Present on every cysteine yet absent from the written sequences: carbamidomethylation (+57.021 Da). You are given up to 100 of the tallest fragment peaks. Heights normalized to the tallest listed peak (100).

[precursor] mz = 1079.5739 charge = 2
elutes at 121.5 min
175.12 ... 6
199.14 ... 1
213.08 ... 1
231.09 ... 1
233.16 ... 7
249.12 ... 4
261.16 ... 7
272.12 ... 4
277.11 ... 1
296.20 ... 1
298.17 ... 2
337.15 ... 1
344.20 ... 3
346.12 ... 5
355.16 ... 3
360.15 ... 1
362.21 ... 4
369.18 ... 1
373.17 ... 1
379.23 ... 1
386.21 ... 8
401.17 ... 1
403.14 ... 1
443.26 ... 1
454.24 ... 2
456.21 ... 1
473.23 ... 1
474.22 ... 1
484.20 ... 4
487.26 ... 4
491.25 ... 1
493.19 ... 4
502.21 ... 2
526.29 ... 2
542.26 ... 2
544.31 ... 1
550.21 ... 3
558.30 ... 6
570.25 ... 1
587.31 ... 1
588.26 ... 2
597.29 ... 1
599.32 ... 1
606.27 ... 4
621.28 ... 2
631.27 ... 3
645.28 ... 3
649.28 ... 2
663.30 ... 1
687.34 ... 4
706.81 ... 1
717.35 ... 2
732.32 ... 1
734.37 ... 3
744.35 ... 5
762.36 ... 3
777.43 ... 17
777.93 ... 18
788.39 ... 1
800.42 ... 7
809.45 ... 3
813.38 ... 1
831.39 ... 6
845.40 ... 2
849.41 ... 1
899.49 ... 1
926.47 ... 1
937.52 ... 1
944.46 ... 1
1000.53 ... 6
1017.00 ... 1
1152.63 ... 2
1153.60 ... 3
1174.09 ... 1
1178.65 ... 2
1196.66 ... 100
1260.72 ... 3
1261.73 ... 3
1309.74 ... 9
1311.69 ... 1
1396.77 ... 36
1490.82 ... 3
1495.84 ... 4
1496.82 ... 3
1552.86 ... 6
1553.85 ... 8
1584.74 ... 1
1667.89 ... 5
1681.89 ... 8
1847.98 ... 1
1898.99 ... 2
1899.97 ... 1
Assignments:
175.12 → y1 +R
386.21 → y3 +PN
487.26 → y4 +T
558.30 → y5 +A
687.34 → y6 +E
800.42 → y7 +I
899.49 → y8 +V
1000.53 → y9 +T
1196.66 → y11 +PV
1309.74 → y12 +I
1396.77 → y13 +S
1495.84 → y14 +V
1552.86 → y15 +G
1667.89 → y16 +D
261.16 → b2 +IF
362.21 → b3 +T
491.25 → b4 +E
606.27 → b5 +D
663.30 → b6 +G
762.36 → b7 +V
849.41 → b8 +S
369.18 → y3-NH3
1178.65 → y11-H2O
344.20 → b3-H2O
473.23 → b4-H2O
588.26 → b5-H2O
645.28 → b6-H2O
744.35 → b7-H2O
831.39 → b8-H2O
944.46 → b9-H2O
233.16 → a2
734.37 → a7
213.08 → internal TE-H2O
231.09 → internal TE
249.12 → internal FT
272.12 → internal DGV
298.17 → internal SIP
346.12 → internal TED
403.14 → internal TEDG
493.19 → internal FTED
1553.85 → y15 13C
Candidate sequences:
1. IFTEDGVSIPVTVIEATPNR (99%)
Molecular formula: C96H156N24O32; Error: +0.7 ppm; Stretches of unproven order: I1-F2, P10-V11, P18-N19

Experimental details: Protease used: trypsin. The fragmentation method was HCD, and the measurements were made on Q Exactive.